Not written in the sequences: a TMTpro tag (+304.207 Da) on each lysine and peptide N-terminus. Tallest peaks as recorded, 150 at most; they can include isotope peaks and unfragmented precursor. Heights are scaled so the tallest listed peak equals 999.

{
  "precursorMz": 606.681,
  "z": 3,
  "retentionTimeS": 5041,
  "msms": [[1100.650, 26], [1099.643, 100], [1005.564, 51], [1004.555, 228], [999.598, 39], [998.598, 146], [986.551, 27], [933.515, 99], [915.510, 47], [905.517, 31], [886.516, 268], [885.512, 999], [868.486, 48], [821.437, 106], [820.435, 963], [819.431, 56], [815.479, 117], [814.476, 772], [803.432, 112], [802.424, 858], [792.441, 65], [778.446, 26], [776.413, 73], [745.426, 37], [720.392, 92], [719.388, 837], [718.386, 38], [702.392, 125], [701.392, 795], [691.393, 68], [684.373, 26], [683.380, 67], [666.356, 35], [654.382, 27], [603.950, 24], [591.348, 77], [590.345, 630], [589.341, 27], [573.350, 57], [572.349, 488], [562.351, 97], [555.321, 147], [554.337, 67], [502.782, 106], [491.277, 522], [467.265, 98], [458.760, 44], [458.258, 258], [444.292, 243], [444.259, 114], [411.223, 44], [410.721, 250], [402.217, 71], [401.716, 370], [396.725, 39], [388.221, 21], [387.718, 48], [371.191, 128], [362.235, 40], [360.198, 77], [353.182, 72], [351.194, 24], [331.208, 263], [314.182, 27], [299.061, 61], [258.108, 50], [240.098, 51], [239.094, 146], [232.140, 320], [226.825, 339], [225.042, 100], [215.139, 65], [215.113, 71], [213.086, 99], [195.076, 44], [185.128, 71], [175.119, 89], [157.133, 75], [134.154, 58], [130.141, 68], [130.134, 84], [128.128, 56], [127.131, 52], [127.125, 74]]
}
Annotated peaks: 175.119 = y1 +R | 232.140 = y2 +G | 331.208 = y3 +V | 444.292 = y4 +L | 572.349 = y5 +Q | 701.392 = y6 +E | 814.476 = y7 +L | 885.512 = y8 +A | 998.598 = y9 +I | 1099.643 = y10 +T | 362.235 = b1 +G | 491.277 = b2 +E | 590.345 = b3 +V | 719.388 = b4 +E | 820.435 = b5 +T | 933.515 = b6 +I | 1004.555 = b7 +A | 215.113 = y2-NH3 | 314.182 = y3-NH3 | 555.321 = y5-NH3 | 683.380 = y6-H2O | 868.486 = y8-NH3 | 802.424 = b5-H2O | 915.510 = b6-H2O | 986.551 = b7-H2O | 562.351 = a3 | 691.393 = a4 | 792.441 = a5 | 905.517 = a6 | 157.133 = IA-CO internal | 185.128 = IA internal | 215.139 = TI internal | 240.098 = EQ-H2O internal | 258.108 = EQ internal | 353.182 = LEQ-H2O internal | 371.191 = LEQ internal | 127.125 = reporter | 127.131 = reporter | 128.128 = reporter | 130.134 = reporter | 130.141 = reporter | 134.154 = reporter | 573.350 = y5 M+1 | 591.348 = b3 M+1 | 702.392 = y6 M+1 | 720.392 = b4 M+1 | 803.432 = b5-H2O M+1 | 815.479 = y7 M+1 | 821.437 = b5 M+1 | 886.516 = y8 M+1 | 999.598 = y9 M+1 | 1005.564 = b7 M+1 | 1100.650 = y10 M+1
Proposed sequence: GEVETIALEQLVGR (very high)
Modifications: only the fixed ones
Elemental formula: C73[13C]7H137N19[15N]2O26
Share of listed intensity explained: 80%
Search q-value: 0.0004
Order not shown by the fragments: none

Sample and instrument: The protease used was trypsin. Note that the instrument was Orbitrap Fusion Lumos.